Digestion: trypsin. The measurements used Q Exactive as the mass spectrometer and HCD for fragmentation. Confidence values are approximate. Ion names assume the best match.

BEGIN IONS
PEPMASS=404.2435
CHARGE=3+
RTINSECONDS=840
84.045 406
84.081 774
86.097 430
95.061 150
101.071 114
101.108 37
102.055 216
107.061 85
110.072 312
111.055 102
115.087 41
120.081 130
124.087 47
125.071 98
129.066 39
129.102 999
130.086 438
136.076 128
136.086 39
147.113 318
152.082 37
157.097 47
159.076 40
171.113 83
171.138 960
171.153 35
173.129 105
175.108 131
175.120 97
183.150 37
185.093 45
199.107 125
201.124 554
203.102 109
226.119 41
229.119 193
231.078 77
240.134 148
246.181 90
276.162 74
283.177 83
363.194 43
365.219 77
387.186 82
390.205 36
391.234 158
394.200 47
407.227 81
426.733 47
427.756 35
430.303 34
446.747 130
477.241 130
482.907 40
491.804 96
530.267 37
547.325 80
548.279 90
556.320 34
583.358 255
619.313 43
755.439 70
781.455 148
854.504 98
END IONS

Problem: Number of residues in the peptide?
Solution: Residue count: 11.

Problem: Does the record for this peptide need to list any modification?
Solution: No modification to report.

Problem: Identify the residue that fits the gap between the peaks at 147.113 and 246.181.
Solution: The spacing of 99.068 matches valine (V), whose residue mass is 99.068.

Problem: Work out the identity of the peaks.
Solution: imm E-H2O = 84.045 | imm K-NH3 = 84.081 | imm L/I = 86.097 | imm K = 101.108 | imm E = 102.055 | imm H = 110.072 | y1-H2O = 129.102 | y1-NH3 = 130.086 | y1 = 147.113 | a2 = 201.124 | b2 = 229.119 | y2 = 246.181 | b8^2 = 426.733 | y8^2 = 427.756 | y4 = 430.303 | y9^2 = 491.804 | y10-H2O^2 = 547.325 | y10^2 = 556.320 | y7 = 755.439 | y8 = 854.504

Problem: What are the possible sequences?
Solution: VEKVTSHAIVK
ID confidence: 0.99
Other possibilities: nothing close